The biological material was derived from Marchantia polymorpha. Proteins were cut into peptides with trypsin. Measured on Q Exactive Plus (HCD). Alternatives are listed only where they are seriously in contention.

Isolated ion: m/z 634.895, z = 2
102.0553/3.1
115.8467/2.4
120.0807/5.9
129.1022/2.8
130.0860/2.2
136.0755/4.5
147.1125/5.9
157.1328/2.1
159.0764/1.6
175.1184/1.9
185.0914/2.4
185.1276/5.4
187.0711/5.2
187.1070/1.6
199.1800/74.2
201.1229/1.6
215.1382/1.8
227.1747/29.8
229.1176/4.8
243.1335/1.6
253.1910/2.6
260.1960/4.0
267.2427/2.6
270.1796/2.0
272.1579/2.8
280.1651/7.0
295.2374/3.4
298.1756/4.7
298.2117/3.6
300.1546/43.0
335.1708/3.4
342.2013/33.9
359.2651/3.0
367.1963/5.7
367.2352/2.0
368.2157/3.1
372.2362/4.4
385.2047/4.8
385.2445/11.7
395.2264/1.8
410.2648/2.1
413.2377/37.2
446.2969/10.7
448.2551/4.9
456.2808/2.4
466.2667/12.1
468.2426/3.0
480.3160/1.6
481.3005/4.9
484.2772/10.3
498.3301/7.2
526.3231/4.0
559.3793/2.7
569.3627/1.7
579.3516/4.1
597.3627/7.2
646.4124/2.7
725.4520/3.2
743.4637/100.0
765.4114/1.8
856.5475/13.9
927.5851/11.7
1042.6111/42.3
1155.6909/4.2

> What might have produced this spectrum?
#1 LLDALPSISVIK | very high

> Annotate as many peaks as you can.
y(1)-H2O = 129.1022, y(1)-NH3 = 130.0860, y(1) = 147.1125, int(AL-CO) = 157.1328, int(DA-CO) = 159.0764, int(PS) = 185.0914, int(AL) = 185.1276, int(DA) = 187.0711, int(SV) = 187.1070, a(2) = 199.1800, int(SI) = 201.1229, b(2) = 227.1747, int(LD) = 229.1176, y(2) = 260.1960, int(LPS-H2O) = 280.1651, int(LPS) = 298.1756, int(LDA) = 300.1546, b(3) = 342.2013, y(3) = 359.2651, y(7) 2+ = 372.2362, int(PSIS) = 385.2047, a(4) = 385.2445, b(4)-H2O = 395.2264, b(4) = 413.2377, y(4) = 446.2969, int(PSISV) = 484.2772, a(5) = 498.3301, b(5) = 526.3231, y(5) = 559.3793, int(PSISVI) = 597.3627, y(6) = 646.4124, y(7)-H2O = 725.4520, y(7) = 743.4637, y(8) = 856.5475, y(9) = 927.5851, y(10) = 1042.6111, y(11) = 1155.6909

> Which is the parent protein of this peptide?
EF-hand domain-containing protein (AXG93_4461s1300, A0A176WRB5), residues 152 to 163.